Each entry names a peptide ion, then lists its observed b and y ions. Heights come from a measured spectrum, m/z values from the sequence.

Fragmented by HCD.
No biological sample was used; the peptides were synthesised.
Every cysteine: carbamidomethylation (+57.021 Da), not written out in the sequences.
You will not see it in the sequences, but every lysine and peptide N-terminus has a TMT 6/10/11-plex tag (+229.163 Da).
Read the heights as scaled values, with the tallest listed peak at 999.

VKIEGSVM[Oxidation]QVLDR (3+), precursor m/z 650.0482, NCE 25
175.119  999 "y1";
290.146  30 "y2";
329.239  120 "b1";
343.752  120 "b2++";
400.294  220 "b3++";
403.230  30 "y3";
464.815  669 "b4++";
493.326  70 "b5++";
502.298  40 "y4";
536.842  130 "b6++";
586.376  270 "b7++";
630.357  90 "y5";
659.894  150 "b8++";
723.923  150 "b9++";
773.457  220 "b10++";
777.392  80 "y6";
810.453  90 "y12++";
829.999  90 "b11++";
887.513  909 "b12++";
1020.514  180 "y9";
1149.557  70 "y10"

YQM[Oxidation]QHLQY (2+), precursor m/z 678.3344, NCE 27
310.140  110 "y2";
393.234  20 "b1";
423.224  50 "y3";
467.226  739 "b5++";
521.292  30 "b2";
523.768  549 "b6++";
560.283  60 "y4";
587.797  999 "b7++";
668.328  60 "b3";
796.386  190 "b4";
933.445  230 "b5";
1046.529  190 "b6"

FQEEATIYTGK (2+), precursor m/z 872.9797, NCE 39
376.276  470 "y1";
377.239  999 "b1";
433.297  829 "y2";
505.297  689 "b2";
534.345  809 "y3";
634.340  619 "b3";
697.408  879 "y4";
763.382  769 "b4";
810.492  290 "y5";
834.419  529 "b5";
911.540  280 "y6";
935.467  669 "b6";
982.577  260 "y7";
1048.551  270 "b7";
1111.620  120 "y8";
1211.615  160 "b8";
1240.662  90 "y9";
1312.662  60 "b9";
1368.721  70 "y10"

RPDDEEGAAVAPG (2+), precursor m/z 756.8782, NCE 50
173.092  999 "y2";
244.129  50 "y3";
386.271  190 "b1";
483.324  20 "b2";
486.235  170 "b6++";
514.746  340 "b7++";
550.265  80 "b8++";
598.351  130 "b3";
713.378  130 "b4";
842.421  20 "b5";
971.463  30 "b6";
1028.485  60 "b7";
1099.522  30 "b8"

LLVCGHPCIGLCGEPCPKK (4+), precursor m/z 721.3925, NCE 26
343.254  150 "b1";
376.276  290 "y1";
415.797  150 "y3++";
455.263  280 "b6++";
456.338  160 "b2";
503.789  30 "b7++";
544.339  789 "y5++";
555.407  180 "b3";
583.804  290 "b8++";
608.860  80 "y6++";
637.371  300 "y7++";
640.346  150 "b9++";
658.684  519 "y13+++";
668.857  150 "b10++";
704.370  40 "y14+++";
715.437  260 "b4";
717.386  609 "y8++";
725.399  90 "b11++";
772.459  549 "b5";
773.928  210 "y9++";
802.439  829 "y10++";
805.414  40 "b12++";
830.586  170 "y3";
833.925  30 "b13++";
847.439  30 "y18+++";
858.981  410 "y11++";
898.446  140 "b14++";
909.518  999 "b6";
938.996  220 "y12++";
987.522  559 "y13++";
1087.670  260 "y5";
1273.734  50 "y7";
1433.765  40 "y8"

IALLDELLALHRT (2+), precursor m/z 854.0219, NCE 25
343.254  460 "b1";
413.226  140 "y3";
414.291  220 "b2";
526.310  90 "y4";
527.375  230 "b3";
597.347  160 "y5";
640.460  220 "b4";
710.431  130 "y6";
755.486  559 "b5";
794.493  999 "b12++";
823.515  300 "y7";
884.529  230 "b6";
952.557  629 "y8";
997.613  120 "b7";
1067.584  160 "y9";
1110.697  200 "b8";
1181.734  220 "b9";
1294.818  160 "b10";
1364.790  410 "y12"

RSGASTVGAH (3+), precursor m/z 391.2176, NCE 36
156.077  999 "y1";
193.639  30 "b1++";
227.114  70 "y2";
237.155  10 "b2++";
265.666  20 "b3++";
284.135  70 "y3";
344.701  50 "b5++";
383.204  40 "y4";
386.271  10 "b1";
395.224  340 "b6++";
444.759  160 "b7++";
473.269  549 "b8++";
484.251  20 "y5";
508.788  60 "b9++";
688.394  20 "b5";
789.442  110 "b6";
945.531  80 "b8"

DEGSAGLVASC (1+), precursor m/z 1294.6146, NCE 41
179.048  80 "y1";
266.081  50 "y2";
345.197  410 "b1";
474.240  220 "b2";
531.261  210 "b3";
618.293  380 "b4";
689.330  370 "b5";
746.352  999 "b6";
859.436  240 "b7";
958.504  60 "b8"

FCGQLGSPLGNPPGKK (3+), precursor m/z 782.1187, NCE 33
376.276  88 "y1";
377.239  53 "b1";
444.308  70 "y4++";
492.834  999 "y5++";
537.269  53 "b2";
549.855  105 "y6++";
578.366  105 "y7++";
594.291  18 "b3";
683.435  175 "y9++";
722.349  263 "b4";
755.461  53 "y11++";
790.555  70 "y3";
812.003  18 "y12++";
835.433  123 "b5";
887.608  263 "y4";
892.455  158 "b6";
979.487  421 "b7";
984.661  438 "y5";
985.040  53 "b15++";
1155.725  70 "y7";
1189.624  53 "b9";
1246.645  53 "b10";
1360.688  175 "b11";
1365.862  18 "y9"